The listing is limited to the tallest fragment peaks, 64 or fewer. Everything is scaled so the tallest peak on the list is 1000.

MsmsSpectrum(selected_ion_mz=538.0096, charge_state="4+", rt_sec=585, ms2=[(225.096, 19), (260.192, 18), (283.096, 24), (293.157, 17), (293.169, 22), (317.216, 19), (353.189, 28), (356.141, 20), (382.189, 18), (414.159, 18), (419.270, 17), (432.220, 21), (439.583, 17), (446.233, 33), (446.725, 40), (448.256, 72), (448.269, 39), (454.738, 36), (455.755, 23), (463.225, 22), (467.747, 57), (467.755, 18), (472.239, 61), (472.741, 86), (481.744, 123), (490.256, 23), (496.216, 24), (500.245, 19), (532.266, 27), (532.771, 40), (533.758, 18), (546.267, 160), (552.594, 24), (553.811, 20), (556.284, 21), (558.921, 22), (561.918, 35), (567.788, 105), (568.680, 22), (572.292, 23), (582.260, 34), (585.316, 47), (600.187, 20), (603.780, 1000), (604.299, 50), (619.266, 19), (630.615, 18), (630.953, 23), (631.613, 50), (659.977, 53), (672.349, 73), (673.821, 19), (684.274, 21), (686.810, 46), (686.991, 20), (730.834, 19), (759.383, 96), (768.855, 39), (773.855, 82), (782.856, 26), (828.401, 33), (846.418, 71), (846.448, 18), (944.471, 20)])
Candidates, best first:
#1 RERFSQSAEDPSSSHMGIK | 99%
Calculated mass: 2148.0018 Da; Error: +3.5 ppm; Explained intensity: 67%; Bonds covered: 11 of 18; From protein: Seminal vesicle secretory protein 5 (Svs5, P30933); Residues: 23-41; Taxon: Mus musculus; Precursor neutral mass: 2148.009 Da; Order not shown by the fragments: R1-S7, I18-K19
Marked peaks: y2 = 260.192 | y3 = 317.216 | y4 = 448.256 | y5 = 585.316 | y5^2+ = 293.157 | y6 = 672.349 | y7 = 759.383 | y8 = 846.418 | y9^2+ = 472.239 | b7^2+ = 446.233 | b8^2+ = 481.744 | b9^2+ = 546.267 | b10^2+ = 603.780 | b14^2+ = 782.856 | b17^3+ = 630.615 | y8-18 = 828.401 | y9-18^2+ = 463.225 | b4-17 = 572.292 | b8-18 = 944.471 | b8-18^2+ = 472.741 | b12-18^2+ = 686.810 | b13-17^2+ = 730.834 | b14-18^2+ = 773.855 | precursor-17^4+ = 533.758 | SHM internal = 356.141 | PSSSH internal = 496.216 | b17^3+ isotope = 630.953

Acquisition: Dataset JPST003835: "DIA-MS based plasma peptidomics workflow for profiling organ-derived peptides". Sample species: Mus musculus. Conditions of this sample: material: muscle; extract: endogenous peptide extract. No protease step here; the peptides were measured undigested. Run on timsTOF HT.